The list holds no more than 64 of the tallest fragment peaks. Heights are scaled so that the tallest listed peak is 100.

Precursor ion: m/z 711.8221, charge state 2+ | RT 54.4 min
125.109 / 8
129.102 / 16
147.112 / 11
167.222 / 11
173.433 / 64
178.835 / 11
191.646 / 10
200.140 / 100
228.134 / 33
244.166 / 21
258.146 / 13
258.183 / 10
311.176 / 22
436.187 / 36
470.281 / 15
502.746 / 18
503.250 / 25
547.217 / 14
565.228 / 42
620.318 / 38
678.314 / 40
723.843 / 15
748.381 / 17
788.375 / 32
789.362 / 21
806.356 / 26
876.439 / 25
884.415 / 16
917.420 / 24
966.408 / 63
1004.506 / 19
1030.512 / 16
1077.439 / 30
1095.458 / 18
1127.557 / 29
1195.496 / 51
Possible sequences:
  NLTQC[Carbamidomethyl]QLEC[Carbamidomethyl]EK (0.99)
Molecular formula: C56H95N17O22S2; Theoretical neutral mass: 1421.6279 Da; Mass error: +1.2 ppm; Intensity explained: 55%; Bond coverage: 7 of 10; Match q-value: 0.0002; Protein: Progesterone immunomodulatory binding factor 1 (Pibf1, E9Q6K3)
Peak labels:
125.109 / 8 unknown
129.102 / 16 y1-H2O
147.112 / 11 y1
167.222 / 11 unknown
173.433 / 64 unknown
178.835 / 11 unknown
191.646 / 10 unknown
200.140 / 100 a2
228.134 / 33 b2
244.166 / 21 unknown
258.146 / 13 y2-H2O
258.183 / 10 unknown
311.176 / 22 b3-H2O
436.187 / 36 y3
470.281 / 15 unknown
502.746 / 18 unknown
503.250 / 25 unknown
547.217 / 14 y4-H2O
565.228 / 42 y4
620.318 / 38 unknown
678.314 / 40 y5
723.843 / 15 unknown
748.381 / 17 unknown
788.375 / 32 y6-H2O
789.362 / 21 unknown
806.356 / 26 y6
876.439 / 25 unknown
884.415 / 16 unknown
917.420 / 24 unknown
966.408 / 63 y7
1004.506 / 19 unknown
1030.512 / 16 unknown
1077.439 / 30 y8-NH3
1095.458 / 18 unknown
1127.557 / 29 unknown
1195.496 / 51 y9

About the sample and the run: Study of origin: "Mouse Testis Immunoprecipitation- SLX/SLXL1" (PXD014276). Source species: Mus musculus. Experimental condition: material: testis lysate; treatment: SLX/SLXL1 antibody immunoprecipitation. The enzyme used for digestion was trypsin. Tandem mass spectra were obtained by HCD.